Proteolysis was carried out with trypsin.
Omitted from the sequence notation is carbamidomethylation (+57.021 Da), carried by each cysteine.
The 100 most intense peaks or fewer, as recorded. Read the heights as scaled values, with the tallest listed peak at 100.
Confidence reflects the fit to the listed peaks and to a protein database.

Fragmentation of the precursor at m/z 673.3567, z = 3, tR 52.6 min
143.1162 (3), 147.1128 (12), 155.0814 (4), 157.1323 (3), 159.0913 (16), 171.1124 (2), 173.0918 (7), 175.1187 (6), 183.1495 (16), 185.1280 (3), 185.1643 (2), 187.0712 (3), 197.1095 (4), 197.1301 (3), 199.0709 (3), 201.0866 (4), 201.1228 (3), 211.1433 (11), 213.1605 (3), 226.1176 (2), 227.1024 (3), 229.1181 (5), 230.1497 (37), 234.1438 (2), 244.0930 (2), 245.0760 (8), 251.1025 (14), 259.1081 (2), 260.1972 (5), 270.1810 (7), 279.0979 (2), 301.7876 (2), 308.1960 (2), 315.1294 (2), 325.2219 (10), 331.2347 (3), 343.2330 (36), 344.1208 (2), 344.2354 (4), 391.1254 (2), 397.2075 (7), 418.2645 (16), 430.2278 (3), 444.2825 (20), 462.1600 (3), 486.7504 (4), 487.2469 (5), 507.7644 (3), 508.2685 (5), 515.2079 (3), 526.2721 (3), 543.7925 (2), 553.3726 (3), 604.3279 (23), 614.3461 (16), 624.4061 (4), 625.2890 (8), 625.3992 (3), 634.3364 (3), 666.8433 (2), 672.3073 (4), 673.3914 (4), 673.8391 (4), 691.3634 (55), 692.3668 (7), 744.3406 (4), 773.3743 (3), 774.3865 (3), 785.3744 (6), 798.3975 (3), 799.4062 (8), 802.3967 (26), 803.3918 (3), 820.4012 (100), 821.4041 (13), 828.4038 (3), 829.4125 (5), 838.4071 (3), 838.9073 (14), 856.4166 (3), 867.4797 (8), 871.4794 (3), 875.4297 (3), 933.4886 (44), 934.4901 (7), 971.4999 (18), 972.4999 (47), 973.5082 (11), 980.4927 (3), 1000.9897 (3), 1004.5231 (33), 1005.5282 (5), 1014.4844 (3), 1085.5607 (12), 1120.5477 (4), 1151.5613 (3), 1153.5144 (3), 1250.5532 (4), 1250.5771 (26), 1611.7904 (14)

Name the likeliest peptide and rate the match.
TKIPIADQM[+15.9949]AIESGESALK [0.99]

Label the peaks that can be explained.
147.1128 → y1
157.1323 → internal IA-28
183.1495 → internal IP-28
185.1280 → internal IA
187.0712 → internal AD
201.1228 → y4-17^2+
211.1433 → internal IP
230.1497 → b2
244.0930 → internal DQ
260.1972 → y2
315.1294 → internal ADQ
325.2219 → b3-18
331.2347 → y3
343.2330 → b3
344.2354 → b3 iso1
391.1254 → internal DQM[+15.9949]
397.2075 → internal PIAD
418.2645 → y4
507.7644 → b9^2+
553.3726 → b5
604.3279 → y6
624.4061 → b6
691.3634 → y7
692.3668 → y7 iso1
802.3967 → y8-18
820.4012 → y8
821.4041 → y8 iso1
829.4125 → y16-18^2+
838.4071 → y16^2+
867.4797 → b8
933.4886 → y9
934.4901 → y9 iso1
1004.5231 → y10
1005.5282 → y10 iso1
1085.5607 → b10
1151.5613 → y11

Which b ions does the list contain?
b2, b3, b5, b6, b8, b9 and b10.

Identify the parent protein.
Phosphoribosylaminoimidazole carboxylase (SMACR_02914, A0A8S9A0F3), residues 141 to 159.

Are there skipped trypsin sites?
1: after K2.

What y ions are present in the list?
y1, y2, y3, y4, y6, y7, y8, y9, y10, y11 and y16.